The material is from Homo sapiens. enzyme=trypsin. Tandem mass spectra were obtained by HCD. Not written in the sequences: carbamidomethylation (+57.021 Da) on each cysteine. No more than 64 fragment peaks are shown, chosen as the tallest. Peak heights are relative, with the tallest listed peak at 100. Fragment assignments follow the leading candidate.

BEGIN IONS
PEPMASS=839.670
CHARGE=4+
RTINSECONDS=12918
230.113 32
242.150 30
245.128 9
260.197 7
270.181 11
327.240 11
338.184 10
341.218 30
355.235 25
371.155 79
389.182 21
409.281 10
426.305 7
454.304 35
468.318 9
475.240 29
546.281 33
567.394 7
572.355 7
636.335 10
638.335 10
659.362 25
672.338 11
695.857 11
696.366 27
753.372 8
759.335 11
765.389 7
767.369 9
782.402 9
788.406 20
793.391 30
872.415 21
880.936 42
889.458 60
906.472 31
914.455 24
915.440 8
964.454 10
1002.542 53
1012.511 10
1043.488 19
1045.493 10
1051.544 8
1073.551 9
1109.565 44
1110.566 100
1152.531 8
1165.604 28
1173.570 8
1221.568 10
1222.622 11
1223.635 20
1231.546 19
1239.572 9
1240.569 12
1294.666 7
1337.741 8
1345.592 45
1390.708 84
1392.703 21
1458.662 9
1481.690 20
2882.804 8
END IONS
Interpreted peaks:
mz,ion
338.184,y2+
371.155,int(PTGD)
389.182,int(PQY)
475.240,y3+
546.281,y4+
638.335,y10-H2O++
659.362,y5+
695.857,y11++
753.372,y12++
765.389,a7+
788.406,y6+
793.391,b7+
872.415,y7-NH3+
880.936,y15++
889.458,y7+
906.472,b8+
1002.542,y8+
1152.531,b10+
1165.604,y9+
1221.568,b11-H2O+
1239.572,b11+
1240.569,b11+ iso1
1390.708,y11+
1481.690,b13+
Best candidate: LAQDDLHIMDSLELPTGDPQYLTELAHYR selected as M+1
Reliability: fairly confident, 90%
Modifications: none
Molecular formula: C148H228N38O49S
Matched intensity: 48%
Backbone bonds with an ion: 16 of 28
Protein match: Large ribosomal subunit protein uL4m (MRPL4, Q9BYD3)
Location: 182-210
Measured neutral mass: 3354.651 Da (M+1 peak)
Residues the ladder does not order: L1-H7, M9-D10, L12-E13, P15-G17, P19-Q20, Y28-R29